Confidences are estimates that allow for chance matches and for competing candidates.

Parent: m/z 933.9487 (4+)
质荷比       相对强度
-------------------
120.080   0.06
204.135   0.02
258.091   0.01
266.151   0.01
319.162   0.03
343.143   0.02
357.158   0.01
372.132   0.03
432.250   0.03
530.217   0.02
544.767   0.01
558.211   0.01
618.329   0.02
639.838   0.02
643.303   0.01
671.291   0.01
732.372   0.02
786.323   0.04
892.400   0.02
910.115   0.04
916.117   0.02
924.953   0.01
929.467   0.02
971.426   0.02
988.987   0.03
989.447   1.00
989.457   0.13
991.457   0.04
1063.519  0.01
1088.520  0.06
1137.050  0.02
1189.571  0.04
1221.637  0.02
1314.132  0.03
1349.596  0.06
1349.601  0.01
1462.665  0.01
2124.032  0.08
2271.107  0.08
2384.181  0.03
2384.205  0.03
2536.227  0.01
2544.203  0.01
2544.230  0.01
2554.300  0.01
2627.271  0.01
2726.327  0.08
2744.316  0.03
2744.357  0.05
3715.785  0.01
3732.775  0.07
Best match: HTKPGILSMANAGPNTNGSQFFIC[+57.0215]TVPC[+57.0215]NWLDGK
ID confidence: high
Other possibilities: none close
Calculated mass: 3731.7647 Da
Explained intensity: 81%
Bond coverage: 16 of 33
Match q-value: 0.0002
Precursor neutral mass: 3731.766 Da
Residues whose order the peaks leave open: H1-A12, P14-S19, G33-K34
Annotated peaks:
| m/z | ion |
|---|---|
| 989.447 | y8 |
| 2271.107 | b22 |
| 2124.032 | b21 |
| 2726.327 | b26-H2O |
| 3732.775 | precursor |
| 120.080 | imm. F |
| 1088.520 | y9 |
| 1349.596 | y11 |
| 1189.571 | y10 |
| 786.323 | internal PC[+57.0215]NWLD |
| 319.162 | y3 |
| 432.250 | y4 |
| 988.987 | b20++ |
| 372.132 | internal PC[+57.0215]N |
| 2744.316 | b26 |
| 2384.181 | b23 |
| 1314.132 | b25-H2O++ |
| 204.135 | y2 |
| 971.426 | y8-H2O |
| 892.400 | y7 |
| 618.329 | y5 |
| 732.372 | y6 |
| 1221.637 | b12 |
| 639.838 | b13++ |
| 544.767 | y9++ |
| 2627.271 | b25-H2O |
| 258.091 | internal PC[+57.0215] |
| 1462.665 | y12 |
| 357.158 | internal VPC[+57.0215] |
| 558.211 | internal PC[+57.0215]NW |
| 2544.203 | b24 |
| 924.953 | b19++ |

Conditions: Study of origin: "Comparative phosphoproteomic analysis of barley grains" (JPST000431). The study asks how abscisic acid signalling through protein phosphorylation changes during after-ripening, when barley seed dormancy is lost. Phosphoproteomes of embryos from barley grains were compared. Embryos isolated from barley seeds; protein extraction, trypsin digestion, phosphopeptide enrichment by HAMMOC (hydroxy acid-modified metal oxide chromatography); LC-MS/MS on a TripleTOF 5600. Recorded for this sample: organism: Hordeum vulgare; material: seed embryo; extract: phosphopeptide enrichment (HAMMOC). Protease: trypsin. Run on TripleTOF 5600.